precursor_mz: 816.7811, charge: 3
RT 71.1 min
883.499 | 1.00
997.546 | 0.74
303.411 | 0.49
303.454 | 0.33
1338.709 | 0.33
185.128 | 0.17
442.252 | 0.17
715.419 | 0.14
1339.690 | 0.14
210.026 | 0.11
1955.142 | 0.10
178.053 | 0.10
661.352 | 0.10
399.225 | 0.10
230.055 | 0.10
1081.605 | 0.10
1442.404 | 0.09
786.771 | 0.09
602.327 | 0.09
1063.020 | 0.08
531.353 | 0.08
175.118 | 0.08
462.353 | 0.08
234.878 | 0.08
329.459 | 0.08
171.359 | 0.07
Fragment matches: 175.118 = y1 +R, 602.327 = y5, 715.419 = y6 +L, 883.499 = y8 +PA, 442.252 = y8^2+, 997.546 = y9 +N, 185.128 = b2 +AL, 399.225 = b4 +VD, 1081.605 = b10, 1338.709 = b12 +QE, 661.352 = b12-17^2+
Suggested sequence: ALVDVLREANQEINPALENLAR
Estimated confidence: 90%
Mods: none
Chemical formula: C105H178N32O35
Monoisotopic mass: 2447.3132 Da
Intensity explained: 60%
Bond coverage: 9 of 21
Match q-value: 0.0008
Protein: RNA helicase (Dvir\GJ14499, B4MBS5)
Location: 645-666

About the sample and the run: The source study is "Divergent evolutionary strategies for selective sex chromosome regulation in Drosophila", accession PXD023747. The sample was taken from Drosophila virilis. Sample conditions: treatment: FLAG pull-down of MSL2vir-FLAG; extract: anti-FLAG affinity purification, on-bead tryptic digest. Protease: trypsin. MS2 spectra: HCD, acquired on Q Exactive HF.